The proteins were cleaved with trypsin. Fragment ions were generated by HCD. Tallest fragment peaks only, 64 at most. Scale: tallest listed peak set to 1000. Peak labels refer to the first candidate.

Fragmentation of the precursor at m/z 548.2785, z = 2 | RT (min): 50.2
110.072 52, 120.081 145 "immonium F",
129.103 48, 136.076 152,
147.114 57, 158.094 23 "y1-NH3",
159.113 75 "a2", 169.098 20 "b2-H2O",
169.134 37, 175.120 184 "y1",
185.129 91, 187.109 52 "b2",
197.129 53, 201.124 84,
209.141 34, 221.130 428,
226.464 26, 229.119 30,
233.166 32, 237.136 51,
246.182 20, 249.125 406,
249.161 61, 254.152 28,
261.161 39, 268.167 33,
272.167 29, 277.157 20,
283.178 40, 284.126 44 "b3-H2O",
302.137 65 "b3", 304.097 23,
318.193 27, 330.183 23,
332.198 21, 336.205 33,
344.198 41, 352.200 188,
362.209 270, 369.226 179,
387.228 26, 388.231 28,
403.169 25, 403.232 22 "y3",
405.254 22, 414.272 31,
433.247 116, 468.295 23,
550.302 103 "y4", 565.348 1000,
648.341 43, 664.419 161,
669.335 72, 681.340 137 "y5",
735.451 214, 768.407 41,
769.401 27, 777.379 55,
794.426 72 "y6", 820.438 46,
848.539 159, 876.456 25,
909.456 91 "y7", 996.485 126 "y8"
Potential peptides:
1. VSDIMFLDR - 99%
Formula: C48H78N12O15S; Error: -0.5 ppm; Explained intensity: 20%; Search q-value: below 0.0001; Order not shown by the fragments: L7-D8
Probable second peptide in the scan: HVVFGEVVEGMDVVK [z=3] - 147.114 is y1; 237.136 is b2; 246.182 is y2; 336.205 is b3; 648.341 is y6; 669.335 is b6; 768.407 is b7; 876.456 is y8